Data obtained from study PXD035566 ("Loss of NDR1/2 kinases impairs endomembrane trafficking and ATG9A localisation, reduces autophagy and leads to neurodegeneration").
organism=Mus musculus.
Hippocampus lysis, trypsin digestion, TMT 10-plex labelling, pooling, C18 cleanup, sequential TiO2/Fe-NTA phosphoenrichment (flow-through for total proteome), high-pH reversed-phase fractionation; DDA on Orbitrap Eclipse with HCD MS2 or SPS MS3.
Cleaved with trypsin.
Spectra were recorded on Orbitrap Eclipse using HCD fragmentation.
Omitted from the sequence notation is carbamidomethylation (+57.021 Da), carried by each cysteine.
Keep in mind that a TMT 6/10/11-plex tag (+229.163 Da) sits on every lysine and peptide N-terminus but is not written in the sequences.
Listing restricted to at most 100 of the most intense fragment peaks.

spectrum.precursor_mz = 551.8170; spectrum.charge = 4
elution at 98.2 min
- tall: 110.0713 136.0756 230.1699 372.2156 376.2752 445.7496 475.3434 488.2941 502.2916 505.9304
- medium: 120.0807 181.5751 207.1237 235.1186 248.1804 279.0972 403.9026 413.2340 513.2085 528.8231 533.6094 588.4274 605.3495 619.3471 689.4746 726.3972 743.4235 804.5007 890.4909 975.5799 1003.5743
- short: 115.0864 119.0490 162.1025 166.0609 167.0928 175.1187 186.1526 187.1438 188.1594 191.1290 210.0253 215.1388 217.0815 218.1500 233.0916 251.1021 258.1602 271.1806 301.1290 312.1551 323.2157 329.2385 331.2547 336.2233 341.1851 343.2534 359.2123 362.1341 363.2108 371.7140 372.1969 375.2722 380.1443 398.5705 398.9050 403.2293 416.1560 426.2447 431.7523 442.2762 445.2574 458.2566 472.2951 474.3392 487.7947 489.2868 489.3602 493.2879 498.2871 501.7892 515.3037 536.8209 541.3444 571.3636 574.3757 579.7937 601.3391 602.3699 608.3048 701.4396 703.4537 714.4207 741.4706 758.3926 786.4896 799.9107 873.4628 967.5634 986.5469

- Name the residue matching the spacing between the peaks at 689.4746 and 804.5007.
  It works out to 115.0261, which fits aspartate (D) (residue mass 115.0269).

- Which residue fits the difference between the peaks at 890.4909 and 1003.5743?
  The gap comes to 113.0834. The residue that fits is leucine or isoleucine (L/I), residue mass 113.0841.

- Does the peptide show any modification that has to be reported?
  No, none to report.

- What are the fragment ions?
  376.2752 [y1]; 475.3434 [y2]; 588.4274 [y3]; 689.4746 [y4]; 804.5007 [y5]; 967.5634 [y6]; 601.3391 [y8++]; 359.2123 [b1]; 258.1602 [b2++]; 743.4235 [b4]; 372.2156 [b4++]; 890.4909 [b5]; 445.7496 [b5++]; 1003.5743 [b6]; 502.2916 [b6++]; 619.3471 [b8++]; 413.2340 [b8+++]; 758.3926 [b10++]; 505.9304 [b10+++]; 786.4896 [y5-H2O]; 498.2871 [b2-NH3]; 726.3972 [b4-NH3]; 363.2108 [b4-H2O++]; 873.4628 [b5-NH3]; 986.5469 [b6-NH3]; 493.2879 [b6-H2O++]; 799.9107 [b11-H2O++]; 975.5799 [a6]; 187.1438 [internal TL-CO]; 207.1237 [internal PH-CO]; 215.1388 [internal TL]; 217.0815 [internal DT]; 235.1186 [internal PH]; 251.1021 [internal YD-CO]; 279.0972 [internal YD]; 301.1290 [internal HY]; 362.1341 [internal YDT-H2O]; 380.1443 [internal YDT]; 416.1560 [internal HYD]; 513.2085 [internal PHYD]; 110.0713 [immonium H]; 120.0807 [immonium F]; 136.0756 [immonium Y]; 230.1699 [whole tag]

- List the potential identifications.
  {"ERIDFLPHYDTLVK": "99%"}

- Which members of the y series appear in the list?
  y1, y2, y3, y4, y5, y6 and y8.

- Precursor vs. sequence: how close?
  -0.8 ppm, based on a calculated m/z of 551.8174.

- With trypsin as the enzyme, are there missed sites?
  Yes; the enzyme missed 1, after R2.

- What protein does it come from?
  Structural maintenance of chromosomes flexible hinge domain-containing protein 1 (Smchd1, Q6P5D8), residues 113 to 126.